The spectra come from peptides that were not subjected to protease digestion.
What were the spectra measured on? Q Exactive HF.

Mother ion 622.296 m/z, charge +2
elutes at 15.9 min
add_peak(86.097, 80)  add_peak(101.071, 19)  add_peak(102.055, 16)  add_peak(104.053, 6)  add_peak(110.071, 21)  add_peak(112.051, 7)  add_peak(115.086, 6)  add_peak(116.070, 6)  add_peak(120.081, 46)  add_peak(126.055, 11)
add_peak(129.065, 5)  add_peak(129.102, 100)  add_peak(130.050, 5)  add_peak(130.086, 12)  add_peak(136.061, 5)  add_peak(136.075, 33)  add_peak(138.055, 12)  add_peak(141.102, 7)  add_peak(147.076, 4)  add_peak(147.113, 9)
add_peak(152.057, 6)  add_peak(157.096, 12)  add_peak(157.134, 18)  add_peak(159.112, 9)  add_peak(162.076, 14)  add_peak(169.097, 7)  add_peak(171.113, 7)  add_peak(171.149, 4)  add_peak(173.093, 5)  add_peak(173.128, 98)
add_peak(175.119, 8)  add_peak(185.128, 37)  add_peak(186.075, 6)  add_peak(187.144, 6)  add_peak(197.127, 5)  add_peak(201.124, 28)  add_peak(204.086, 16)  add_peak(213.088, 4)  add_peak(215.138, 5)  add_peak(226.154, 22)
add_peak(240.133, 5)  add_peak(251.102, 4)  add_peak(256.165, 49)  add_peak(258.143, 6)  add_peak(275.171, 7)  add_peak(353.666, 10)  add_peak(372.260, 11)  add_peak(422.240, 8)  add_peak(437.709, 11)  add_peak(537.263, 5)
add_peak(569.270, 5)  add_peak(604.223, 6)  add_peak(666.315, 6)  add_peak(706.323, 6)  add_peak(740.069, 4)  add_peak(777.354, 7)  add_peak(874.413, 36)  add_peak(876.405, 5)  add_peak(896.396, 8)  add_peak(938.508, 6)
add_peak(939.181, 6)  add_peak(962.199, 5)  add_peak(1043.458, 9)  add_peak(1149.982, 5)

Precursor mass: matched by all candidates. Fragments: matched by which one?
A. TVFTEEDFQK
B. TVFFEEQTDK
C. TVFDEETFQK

Chosen: A (TVFTEEDFQK).

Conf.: 99%
Peak annotations:
mz,ion
101.071,Q immonium
102.055,E immonium
120.081,F immonium
129.102,y(1)-18
130.086,y(1)-17
147.113,y(1)
173.128,a(2)
201.124,b(2)
258.143,y(2)-17
275.171,y(2)
422.240,y(3)
537.263,y(4)
666.315,y(5)
896.396,y(7)
1043.458,y(8)